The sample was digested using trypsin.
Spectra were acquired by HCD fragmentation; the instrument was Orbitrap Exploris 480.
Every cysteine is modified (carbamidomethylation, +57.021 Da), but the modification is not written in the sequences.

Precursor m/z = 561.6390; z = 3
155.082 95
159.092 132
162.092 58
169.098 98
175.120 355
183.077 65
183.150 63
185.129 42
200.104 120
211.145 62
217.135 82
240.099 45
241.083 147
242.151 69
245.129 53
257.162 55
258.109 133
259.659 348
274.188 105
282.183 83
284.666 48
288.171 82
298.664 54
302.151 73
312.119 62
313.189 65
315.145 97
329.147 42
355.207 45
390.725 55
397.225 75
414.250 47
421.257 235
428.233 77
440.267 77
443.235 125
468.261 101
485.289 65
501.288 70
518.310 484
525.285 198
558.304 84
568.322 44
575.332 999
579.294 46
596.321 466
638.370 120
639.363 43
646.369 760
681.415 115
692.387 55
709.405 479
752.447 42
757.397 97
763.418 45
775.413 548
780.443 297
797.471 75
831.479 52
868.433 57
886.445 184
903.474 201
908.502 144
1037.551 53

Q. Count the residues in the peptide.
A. Residues: 15.

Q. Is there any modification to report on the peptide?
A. None to report.

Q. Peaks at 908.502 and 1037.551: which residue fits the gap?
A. That is a gap of 129.049, so it matches glutamate (E) (residue mass 129.043).

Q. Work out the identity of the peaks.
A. 175.120 = y1 +R, 274.188 = y2 +V, 421.257 = y3 +F, 518.310 = y4 +P, 259.659 = y4²⁺, 575.332 = y5 +G, 288.171 = y5²⁺, 646.369 = y6 +A, 775.413 = y7 +E, 903.474 = y8 +Q, 169.098 = b2 +AP, 282.183 = b3 +L, 468.261 = b4 +W, 596.321 = b5 +Q, 709.405 = b6 +L, 780.443 = b7 +A, 908.502 = b8 +Q, 1037.551 = b9 +E, 257.162 = y2-NH3, 501.288 = y4-NH3, 558.304 = y5-NH3, 757.397 = y7-H2O, 886.445 = y8-NH3, 443.235 = y8-H2O²⁺, 579.294 = b5-NH3, 763.418 = b7-NH3, 440.267 = a4, 568.322 = a5, 681.415 = a6, 752.447 = a7, 155.082 = int GP, 183.150 = int PL-CO, 185.129 = int LA, 200.104 = int AQ, 211.145 = int PL, 217.135 = int PF-CO, 240.099 = int QE-H2O, 242.151 = int QL, 245.129 = int PF, 258.109 = int QE, 302.151 = int GPF, 313.189 = int QLA, 315.145 = int WQ, 329.147 = int AQE, 397.225 = int PLW, 428.233 = int LWQ, 525.285 = int PLWQ, 638.370 = int PLWQL, 159.092 = W immonium

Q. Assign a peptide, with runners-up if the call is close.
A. APLWQLAQEAGPFVR
ID confidence: confident

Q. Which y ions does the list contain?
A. y1, y2, y3, y4, y5, y6, y7 and y8.

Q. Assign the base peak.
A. At m/z 575.332 the ion is y5, which denotes the last 5 residues (GPFVR), charge 1+.

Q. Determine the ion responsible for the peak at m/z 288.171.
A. Peak at m/z 288.171, assigned y5²⁺: the last 5 residues (GPFVR), charge 2+.

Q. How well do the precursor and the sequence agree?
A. The calculated m/z equals 561.6386; accordingly, the error equals +0.7 ppm.